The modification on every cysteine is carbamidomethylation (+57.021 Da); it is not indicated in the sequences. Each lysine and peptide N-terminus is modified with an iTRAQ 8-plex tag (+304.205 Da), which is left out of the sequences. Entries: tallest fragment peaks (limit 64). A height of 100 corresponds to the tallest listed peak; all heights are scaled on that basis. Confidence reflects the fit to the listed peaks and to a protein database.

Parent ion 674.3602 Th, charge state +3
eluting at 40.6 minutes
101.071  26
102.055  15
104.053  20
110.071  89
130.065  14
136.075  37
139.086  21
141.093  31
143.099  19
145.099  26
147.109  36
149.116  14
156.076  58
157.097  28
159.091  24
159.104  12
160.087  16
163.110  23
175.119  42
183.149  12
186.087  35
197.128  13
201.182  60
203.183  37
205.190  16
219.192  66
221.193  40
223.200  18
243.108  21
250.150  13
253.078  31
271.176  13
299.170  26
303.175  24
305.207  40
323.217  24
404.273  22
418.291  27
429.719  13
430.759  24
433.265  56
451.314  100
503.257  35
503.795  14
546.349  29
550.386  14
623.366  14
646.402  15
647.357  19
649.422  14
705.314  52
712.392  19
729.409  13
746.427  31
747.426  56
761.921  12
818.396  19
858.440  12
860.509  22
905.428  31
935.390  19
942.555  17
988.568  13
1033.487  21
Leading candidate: QISNLQQSISDAEQR (prob. 99%)
PTMs: only the fixed ones | Molecular formula: C76[13C]7H141N26[15N]O31 | Calculated mass: 2020.0492 Da | Precursor mass error: +4.7 ppm | Cleavages seen: 11 of 14 | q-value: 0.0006 | Precursor neutral mass: 2020.059 Da | Residues the ladder does not order: S3-N4, S10-D11, A12-E13
What each peak is:
101.071  26 <Imm-Q>
102.055  15 <Imm-E>
104.053  20 <?>
110.071  89 <?>
130.065  14 <?>
136.075  37 <?>
139.086  21 <?>
141.093  31 <?>
143.099  19 <?>
145.099  26 <?>
147.109  36 <?>
149.116  14 <?>
156.076  58 <?>
157.097  28 <?>
159.091  24 <?>
159.104  12 <?>
160.087  16 <?>
163.110  23 <?>
175.119  42 <y1>
183.149  12 <?>
186.087  35 <?>
197.128  13 <?>
201.182  60 <?>
203.183  37 <?>
205.190  16 <?>
219.192  66 <?>
221.193  40 <?>
223.200  18 <?>
243.108  21 <?>
250.150  13 <?>
253.078  31 <?>
271.176  13 <?>
299.170  26 <?>
303.175  24 <y2>
305.207  40 <?>
323.217  24 <?>
404.273  22 <?>
418.291  27 <?>
429.719  13 <?>
430.759  24 <?>
433.265  56 <b1>
451.314  100 <?>
503.257  35 <y4>
503.795  14 <?>
546.349  29 <b2>
550.386  14 <?>
623.366  14 <?>
646.402  15 <?>
647.357  19 <?>
649.422  14 <?>
705.314  52 <y6>
712.392  19 <?>
729.409  13 <b4-18>
746.427  31 <?>
747.426  56 <b4>
761.921  12 <?>
818.396  19 <y7>
858.440  12 <?>
860.509  22 <b5>
905.428  31 <y8>
935.390  19 <?>
942.555  17 <?>
988.568  13 <b6>
1033.487  21 <y9>

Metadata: The sample was sourced from Penaeus vannamei. Conditions of this sample: material: hepatopancreas; treatment: white spot syndrome virus infection; time: 12 h post infection. The peptides come from proteins digested with trypsin. Measured on Q Exactive HF.